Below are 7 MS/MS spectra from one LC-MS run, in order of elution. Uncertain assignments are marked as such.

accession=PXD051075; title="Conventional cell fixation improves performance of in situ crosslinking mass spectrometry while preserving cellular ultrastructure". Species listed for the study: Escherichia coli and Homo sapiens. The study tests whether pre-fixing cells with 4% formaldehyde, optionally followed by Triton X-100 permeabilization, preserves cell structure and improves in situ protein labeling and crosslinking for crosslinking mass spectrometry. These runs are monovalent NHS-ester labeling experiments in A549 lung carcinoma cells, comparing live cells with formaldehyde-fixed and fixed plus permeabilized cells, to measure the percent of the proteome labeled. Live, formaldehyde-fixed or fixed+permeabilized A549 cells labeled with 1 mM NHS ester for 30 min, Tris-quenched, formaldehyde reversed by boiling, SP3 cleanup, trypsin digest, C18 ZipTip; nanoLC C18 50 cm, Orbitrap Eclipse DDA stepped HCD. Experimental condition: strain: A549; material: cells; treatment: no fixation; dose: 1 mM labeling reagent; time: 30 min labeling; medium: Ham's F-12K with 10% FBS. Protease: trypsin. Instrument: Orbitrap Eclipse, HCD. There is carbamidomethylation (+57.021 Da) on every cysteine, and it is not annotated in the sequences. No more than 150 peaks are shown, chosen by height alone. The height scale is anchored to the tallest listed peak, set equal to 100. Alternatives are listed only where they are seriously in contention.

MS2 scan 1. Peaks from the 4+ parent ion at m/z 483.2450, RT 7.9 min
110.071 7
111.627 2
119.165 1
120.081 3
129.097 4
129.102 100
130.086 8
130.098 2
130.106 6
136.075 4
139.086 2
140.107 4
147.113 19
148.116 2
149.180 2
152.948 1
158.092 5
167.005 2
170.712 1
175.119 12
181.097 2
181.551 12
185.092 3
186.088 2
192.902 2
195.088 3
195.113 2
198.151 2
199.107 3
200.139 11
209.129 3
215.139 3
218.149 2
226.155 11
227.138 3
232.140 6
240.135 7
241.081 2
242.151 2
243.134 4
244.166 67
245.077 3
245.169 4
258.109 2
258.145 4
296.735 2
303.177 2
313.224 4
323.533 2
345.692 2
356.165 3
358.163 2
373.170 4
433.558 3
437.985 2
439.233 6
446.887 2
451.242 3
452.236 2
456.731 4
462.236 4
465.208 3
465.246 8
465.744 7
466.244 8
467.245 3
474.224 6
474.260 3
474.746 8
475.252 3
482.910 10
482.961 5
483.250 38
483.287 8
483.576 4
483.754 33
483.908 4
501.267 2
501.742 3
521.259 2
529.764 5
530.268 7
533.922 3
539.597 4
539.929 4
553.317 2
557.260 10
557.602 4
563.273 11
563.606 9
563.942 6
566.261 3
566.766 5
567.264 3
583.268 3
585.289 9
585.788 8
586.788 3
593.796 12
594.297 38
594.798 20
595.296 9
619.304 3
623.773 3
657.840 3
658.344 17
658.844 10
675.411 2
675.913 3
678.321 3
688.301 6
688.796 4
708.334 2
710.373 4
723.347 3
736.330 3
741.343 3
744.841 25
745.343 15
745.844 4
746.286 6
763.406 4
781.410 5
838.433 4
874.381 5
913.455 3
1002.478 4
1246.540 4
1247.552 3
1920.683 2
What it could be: unknown

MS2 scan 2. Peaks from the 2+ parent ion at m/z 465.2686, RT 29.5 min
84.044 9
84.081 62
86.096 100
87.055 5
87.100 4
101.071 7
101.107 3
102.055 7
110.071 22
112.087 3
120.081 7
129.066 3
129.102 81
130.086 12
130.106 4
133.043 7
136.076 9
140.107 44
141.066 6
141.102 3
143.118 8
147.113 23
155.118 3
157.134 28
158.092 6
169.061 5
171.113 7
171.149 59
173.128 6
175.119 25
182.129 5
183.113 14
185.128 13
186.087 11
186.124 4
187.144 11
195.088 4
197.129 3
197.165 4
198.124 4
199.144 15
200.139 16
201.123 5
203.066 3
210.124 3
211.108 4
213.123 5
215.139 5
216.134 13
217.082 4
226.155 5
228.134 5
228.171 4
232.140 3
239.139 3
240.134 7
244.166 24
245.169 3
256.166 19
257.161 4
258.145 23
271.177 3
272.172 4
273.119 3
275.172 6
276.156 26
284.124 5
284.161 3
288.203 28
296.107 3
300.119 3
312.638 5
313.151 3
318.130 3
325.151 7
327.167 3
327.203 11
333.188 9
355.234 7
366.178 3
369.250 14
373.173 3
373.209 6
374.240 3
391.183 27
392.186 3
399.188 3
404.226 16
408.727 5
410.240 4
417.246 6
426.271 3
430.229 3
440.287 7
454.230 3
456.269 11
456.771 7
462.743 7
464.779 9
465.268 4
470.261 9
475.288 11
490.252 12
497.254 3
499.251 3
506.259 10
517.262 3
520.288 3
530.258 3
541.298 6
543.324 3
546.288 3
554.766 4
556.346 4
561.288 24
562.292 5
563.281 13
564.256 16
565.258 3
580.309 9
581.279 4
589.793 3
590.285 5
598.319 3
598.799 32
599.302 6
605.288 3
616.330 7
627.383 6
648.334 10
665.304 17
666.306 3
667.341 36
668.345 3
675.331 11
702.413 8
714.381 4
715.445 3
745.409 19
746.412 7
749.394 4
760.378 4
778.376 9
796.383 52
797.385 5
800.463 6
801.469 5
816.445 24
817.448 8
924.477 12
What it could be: none found
Some peaks fit a peptide that may have been co-isolated: AKSETVLTCATGR/3 at m/z 465.24, with y1 175.119, b2 200.139, y2 232.140, y3 333.188, y4 404.226, b5 517.262, y5 564.256, b6 616.330, y6 665.304

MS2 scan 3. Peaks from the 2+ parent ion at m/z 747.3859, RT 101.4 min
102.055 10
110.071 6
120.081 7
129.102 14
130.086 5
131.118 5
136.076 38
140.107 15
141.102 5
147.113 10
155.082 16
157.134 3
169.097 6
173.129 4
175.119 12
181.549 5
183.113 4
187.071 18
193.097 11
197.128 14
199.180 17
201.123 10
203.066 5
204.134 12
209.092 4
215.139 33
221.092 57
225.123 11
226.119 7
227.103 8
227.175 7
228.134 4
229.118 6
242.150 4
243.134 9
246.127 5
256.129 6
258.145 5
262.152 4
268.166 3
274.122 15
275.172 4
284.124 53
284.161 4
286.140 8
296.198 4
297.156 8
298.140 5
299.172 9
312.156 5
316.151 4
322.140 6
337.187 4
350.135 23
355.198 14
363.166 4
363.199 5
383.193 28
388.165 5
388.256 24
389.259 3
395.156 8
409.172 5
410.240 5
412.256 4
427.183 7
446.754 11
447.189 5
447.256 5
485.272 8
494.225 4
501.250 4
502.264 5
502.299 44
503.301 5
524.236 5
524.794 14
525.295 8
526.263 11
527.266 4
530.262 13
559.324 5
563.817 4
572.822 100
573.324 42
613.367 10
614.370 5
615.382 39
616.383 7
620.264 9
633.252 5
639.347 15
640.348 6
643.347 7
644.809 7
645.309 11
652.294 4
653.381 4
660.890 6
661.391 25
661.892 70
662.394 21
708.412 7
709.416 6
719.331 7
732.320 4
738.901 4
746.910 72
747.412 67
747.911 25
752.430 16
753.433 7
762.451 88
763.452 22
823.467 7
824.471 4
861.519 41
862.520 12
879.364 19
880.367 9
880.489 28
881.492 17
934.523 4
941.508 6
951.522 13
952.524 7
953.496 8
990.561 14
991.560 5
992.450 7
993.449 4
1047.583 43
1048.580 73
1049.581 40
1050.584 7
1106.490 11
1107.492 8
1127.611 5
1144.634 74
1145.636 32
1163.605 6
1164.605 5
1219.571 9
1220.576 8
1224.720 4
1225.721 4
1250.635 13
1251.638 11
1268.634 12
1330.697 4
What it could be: no confident match
Some peaks fit a peptide that may have been co-isolated: ELSDPAGAIIYTSR/2 at m/z 746.89, with y1 175.119, b2 243.134, y2 262.152, y3 363.199, y4 526.263, y5 639.347, y6 752.430, y7 823.467, y8 880.489, y9 951.522, y10 1048.580, y11 1163.605, y12 1250.635

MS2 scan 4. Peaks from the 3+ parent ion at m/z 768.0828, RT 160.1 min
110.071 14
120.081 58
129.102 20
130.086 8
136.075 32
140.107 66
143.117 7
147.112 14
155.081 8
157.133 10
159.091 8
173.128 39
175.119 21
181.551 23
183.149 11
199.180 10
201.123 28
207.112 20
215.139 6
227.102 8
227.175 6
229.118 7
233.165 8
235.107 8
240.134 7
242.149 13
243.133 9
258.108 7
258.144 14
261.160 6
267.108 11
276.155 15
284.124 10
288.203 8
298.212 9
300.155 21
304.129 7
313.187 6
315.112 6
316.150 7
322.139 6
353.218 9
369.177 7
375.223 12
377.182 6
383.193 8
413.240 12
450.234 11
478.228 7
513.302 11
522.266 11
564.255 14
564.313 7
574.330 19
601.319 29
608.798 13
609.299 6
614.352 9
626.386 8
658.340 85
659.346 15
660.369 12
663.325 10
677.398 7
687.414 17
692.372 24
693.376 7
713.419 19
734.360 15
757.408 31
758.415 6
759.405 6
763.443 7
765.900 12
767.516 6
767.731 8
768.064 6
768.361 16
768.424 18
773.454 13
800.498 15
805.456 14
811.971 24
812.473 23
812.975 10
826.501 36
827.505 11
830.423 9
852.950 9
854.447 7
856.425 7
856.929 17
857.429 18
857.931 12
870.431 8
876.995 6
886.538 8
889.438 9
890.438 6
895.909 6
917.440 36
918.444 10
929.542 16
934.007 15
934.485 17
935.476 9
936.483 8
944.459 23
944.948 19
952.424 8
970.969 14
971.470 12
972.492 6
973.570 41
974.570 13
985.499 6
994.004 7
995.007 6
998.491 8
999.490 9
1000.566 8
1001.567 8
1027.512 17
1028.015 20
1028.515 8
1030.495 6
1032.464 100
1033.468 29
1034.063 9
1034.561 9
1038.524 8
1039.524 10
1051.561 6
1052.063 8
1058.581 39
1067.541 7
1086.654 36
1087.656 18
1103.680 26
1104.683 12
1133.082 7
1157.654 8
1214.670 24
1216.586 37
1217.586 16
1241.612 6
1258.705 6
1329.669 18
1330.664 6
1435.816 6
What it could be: none found

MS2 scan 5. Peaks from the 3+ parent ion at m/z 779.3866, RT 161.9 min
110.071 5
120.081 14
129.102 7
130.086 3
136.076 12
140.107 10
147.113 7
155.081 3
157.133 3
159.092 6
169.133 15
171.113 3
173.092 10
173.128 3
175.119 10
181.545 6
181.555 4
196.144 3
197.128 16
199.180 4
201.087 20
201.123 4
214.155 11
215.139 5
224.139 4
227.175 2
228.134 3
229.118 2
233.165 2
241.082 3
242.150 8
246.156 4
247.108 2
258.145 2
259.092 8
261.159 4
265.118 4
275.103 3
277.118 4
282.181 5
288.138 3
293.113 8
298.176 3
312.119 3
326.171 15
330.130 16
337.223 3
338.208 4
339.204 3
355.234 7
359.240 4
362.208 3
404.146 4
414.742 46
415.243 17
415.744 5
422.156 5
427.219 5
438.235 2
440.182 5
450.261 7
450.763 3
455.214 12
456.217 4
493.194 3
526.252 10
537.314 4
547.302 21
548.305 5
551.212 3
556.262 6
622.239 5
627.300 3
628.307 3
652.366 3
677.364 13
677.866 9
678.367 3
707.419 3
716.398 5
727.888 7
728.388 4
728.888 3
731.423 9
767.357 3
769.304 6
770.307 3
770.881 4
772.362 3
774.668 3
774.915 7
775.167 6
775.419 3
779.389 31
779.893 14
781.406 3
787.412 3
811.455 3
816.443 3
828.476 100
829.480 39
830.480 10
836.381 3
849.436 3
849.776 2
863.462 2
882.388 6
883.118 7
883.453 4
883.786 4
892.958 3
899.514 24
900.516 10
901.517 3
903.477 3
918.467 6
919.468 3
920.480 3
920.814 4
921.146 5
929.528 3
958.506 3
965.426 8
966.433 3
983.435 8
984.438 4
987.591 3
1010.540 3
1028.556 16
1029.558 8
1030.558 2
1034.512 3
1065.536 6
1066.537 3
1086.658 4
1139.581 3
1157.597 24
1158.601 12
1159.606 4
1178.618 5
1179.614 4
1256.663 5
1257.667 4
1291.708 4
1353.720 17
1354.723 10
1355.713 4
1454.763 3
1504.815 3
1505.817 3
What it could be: no confident match
Some peaks fit a peptide that may have been co-isolated: QLLLTADDRVNPCIGGVILFHETLYQK/4 at m/z 779.17, with y1 147.113, b2 242.150, b3 355.234, y3 438.235, y5 652.366, y6 781.406, y7 918.467, y8 1065.536, y9 1178.618, y10 1291.708, y13 1504.815

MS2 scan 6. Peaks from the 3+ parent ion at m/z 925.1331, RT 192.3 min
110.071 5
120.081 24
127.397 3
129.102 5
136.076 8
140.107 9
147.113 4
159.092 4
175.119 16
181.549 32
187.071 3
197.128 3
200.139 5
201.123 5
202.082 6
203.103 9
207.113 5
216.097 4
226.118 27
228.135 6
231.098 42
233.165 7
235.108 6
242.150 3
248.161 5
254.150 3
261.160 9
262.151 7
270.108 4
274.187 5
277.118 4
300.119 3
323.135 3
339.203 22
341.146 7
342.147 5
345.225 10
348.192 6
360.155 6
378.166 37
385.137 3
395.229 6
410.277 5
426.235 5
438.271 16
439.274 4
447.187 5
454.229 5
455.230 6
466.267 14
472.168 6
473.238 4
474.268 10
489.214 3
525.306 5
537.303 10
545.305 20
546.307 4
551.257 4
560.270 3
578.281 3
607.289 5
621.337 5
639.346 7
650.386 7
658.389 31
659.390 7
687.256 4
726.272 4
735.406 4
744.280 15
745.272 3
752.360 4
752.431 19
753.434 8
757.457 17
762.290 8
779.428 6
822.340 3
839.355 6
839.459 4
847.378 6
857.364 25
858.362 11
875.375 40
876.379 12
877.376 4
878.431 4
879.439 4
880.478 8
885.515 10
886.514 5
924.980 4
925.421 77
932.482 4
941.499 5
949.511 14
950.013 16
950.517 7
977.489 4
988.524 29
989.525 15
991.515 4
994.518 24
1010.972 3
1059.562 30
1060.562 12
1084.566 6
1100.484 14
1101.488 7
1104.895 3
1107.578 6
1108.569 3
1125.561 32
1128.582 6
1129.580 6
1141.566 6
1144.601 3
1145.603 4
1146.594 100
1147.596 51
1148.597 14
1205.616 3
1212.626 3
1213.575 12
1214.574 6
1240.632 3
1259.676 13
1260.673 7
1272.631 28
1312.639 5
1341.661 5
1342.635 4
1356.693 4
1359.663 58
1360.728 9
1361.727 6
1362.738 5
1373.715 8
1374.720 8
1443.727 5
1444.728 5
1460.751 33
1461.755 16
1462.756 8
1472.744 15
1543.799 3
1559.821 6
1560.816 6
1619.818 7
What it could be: no reliable match

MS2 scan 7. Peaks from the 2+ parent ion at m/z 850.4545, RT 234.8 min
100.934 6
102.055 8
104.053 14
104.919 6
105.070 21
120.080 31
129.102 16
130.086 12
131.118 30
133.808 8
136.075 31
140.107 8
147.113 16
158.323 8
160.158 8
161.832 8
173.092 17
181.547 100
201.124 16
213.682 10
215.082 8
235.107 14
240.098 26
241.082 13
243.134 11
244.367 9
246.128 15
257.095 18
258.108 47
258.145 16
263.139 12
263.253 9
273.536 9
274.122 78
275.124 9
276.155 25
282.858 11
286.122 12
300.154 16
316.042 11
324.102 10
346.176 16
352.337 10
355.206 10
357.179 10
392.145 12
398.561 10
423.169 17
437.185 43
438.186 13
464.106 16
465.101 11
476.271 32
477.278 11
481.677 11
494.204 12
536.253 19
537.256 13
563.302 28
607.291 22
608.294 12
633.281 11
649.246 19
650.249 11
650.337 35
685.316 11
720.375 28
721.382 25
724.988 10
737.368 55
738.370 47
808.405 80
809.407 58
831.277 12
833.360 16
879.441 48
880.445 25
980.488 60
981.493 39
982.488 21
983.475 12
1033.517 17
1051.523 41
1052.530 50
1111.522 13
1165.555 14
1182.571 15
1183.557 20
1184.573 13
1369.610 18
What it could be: unidentified
Some peaks fit a peptide that may have been co-isolated: LCYVALDFEQEMATAASSSSLEK/3 at m/z 850.73, with y1 147.113, b2 274.122, y2 276.155, b3 437.185, y4 476.271, b4 536.253, y5 563.302, b5 607.291, y6 650.337, b6 720.375, y7 737.368, y8 808.405, y9 879.441, y10 980.488, y11 1051.523, y12 1182.571